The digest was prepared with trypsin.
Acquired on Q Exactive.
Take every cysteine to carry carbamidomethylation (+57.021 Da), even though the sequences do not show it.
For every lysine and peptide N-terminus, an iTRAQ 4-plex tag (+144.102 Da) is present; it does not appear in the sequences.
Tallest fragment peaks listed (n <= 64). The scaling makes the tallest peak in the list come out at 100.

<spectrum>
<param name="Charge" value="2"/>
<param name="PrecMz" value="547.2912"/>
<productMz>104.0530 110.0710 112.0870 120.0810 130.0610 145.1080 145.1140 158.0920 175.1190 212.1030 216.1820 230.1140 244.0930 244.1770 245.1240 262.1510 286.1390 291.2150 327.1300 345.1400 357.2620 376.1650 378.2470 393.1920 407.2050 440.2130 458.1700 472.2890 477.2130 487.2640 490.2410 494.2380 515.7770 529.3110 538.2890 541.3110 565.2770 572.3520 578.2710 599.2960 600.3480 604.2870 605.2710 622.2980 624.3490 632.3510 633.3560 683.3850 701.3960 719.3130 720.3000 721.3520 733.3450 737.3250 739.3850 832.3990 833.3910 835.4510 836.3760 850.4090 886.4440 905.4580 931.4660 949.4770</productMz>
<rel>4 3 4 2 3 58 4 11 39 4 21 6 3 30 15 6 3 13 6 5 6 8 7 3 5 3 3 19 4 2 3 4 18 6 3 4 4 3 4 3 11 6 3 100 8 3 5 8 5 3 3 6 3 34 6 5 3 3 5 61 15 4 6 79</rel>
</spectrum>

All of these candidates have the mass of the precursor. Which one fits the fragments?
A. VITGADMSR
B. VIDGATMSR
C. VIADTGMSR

B fits best. Matched b and y ion counts: 8 for A, 14 for B and 8 for C.

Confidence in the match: high, 99%
Marked peaks:
m/z 104.0530: imm. M
m/z 112.0870: imm. R-NH3
m/z 145.1080: cleaved tag
m/z 158.0920: y1-NH3+
m/z 175.1190: y1+
m/z 212.1030: int GAT-H2O
m/z 216.1820: a1+
m/z 230.1140: int GAT
m/z 244.0930: int DGA
m/z 244.1770: b1+
m/z 245.1240: y2-NH3+
m/z 262.1510: y2+
m/z 286.1390: int IDG
m/z 345.1400: int DGAT
m/z 357.2620: b2+
m/z 376.1650: y3-NH3+
m/z 393.1920: y3+
m/z 472.2890: b3+
m/z 477.2130: y4-NH3+
m/z 494.2380: y4+
m/z 529.3110: b4+
m/z 538.2890: precursor-H2O++
m/z 565.2770: y5+
m/z 572.3520: a5+
m/z 600.3480: b5+
m/z 604.2870: y6-H2O+
m/z 605.2710: y6-NH3+
m/z 622.2980: y6+
m/z 683.3850: b6-H2O+
m/z 701.3960: b6+
m/z 719.3130: y7-H2O+
m/z 720.3000: y7-NH3+
m/z 737.3250: y7+
m/z 832.3990: y8-H2O+
m/z 850.4090: y8+